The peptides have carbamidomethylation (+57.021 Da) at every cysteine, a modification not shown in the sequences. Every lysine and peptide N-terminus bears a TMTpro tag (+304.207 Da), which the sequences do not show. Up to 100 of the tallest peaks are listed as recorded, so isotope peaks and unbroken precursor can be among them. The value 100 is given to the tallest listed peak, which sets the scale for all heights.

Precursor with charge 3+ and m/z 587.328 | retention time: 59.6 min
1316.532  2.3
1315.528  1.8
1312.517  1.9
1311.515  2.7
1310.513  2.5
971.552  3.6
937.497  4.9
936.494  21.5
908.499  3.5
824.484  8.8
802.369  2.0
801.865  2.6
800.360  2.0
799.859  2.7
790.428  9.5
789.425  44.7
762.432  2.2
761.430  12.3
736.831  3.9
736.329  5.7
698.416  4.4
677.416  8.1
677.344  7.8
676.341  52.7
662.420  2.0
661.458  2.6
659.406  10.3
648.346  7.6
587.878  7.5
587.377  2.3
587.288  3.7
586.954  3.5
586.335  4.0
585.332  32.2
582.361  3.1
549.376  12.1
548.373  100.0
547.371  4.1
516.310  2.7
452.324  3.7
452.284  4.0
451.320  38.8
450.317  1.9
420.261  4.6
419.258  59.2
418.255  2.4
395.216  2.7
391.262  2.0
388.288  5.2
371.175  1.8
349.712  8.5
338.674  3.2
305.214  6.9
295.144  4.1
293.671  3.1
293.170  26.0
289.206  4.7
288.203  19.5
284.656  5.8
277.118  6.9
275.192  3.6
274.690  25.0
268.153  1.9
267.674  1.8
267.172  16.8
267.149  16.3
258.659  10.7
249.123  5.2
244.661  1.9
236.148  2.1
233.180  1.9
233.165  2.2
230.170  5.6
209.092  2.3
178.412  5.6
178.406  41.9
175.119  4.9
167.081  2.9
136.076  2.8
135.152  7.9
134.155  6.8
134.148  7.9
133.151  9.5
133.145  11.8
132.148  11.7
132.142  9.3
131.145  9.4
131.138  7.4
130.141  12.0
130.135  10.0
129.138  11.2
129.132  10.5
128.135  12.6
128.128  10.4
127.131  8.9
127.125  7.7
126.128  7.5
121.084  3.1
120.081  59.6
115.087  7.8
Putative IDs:
* NPCIFFEPK (99%)
Modifications: only the fixed ones; Chemical formula: C70[13C]14H128N14[15N]4O20S; Calculated mass: 1758.9624 Da; Share of listed intensity explained: 71%; Bond coverage: 8 of 8; Organism: Homo sapiens; Precursor neutral mass: 1758.962 Da
Annotation:
imm F	120.081
imm F+i	121.084
reporter ion	126.128
reporter ion	127.125
reporter ion	127.131
reporter ion	128.128
reporter ion	128.135
reporter ion	129.132
reporter ion	129.138
reporter ion	130.135
reporter ion	130.141
reporter ion	131.138
reporter ion	131.145
reporter ion	132.142
reporter ion	132.148
reporter ion	133.145
reporter ion	133.151
reporter ion	134.148
reporter ion	134.155
reporter ion	135.152
internal FE-28	249.123
internal FF-28	267.149
internal FF-28+i	268.153
y2^2	274.690
y2^2+i	275.192
internal FE	277.118
internal FF	295.144
whole tag	305.214
internal PCI	371.175
a1	391.262
b1	419.258
b1+i	420.261
y1	451.320
y1+i	452.324
b2	516.310
y2	548.373
y2+i	549.376
a3	648.346
y3-18	659.406
b3	676.341
b3+i	677.344
y3	677.416
a4	761.430
a4+i	762.432
b4	789.425
b4+i	790.428
y4	824.484
a5	908.499
b5	936.494
b5+i	937.497
y5	971.552

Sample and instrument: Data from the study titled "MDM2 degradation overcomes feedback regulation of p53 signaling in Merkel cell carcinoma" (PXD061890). Sample species: Homo sapiens. Cleavage enzyme: trypsin. Mass spectrometer Orbitrap Fusion Lumos, fragmentation HCD.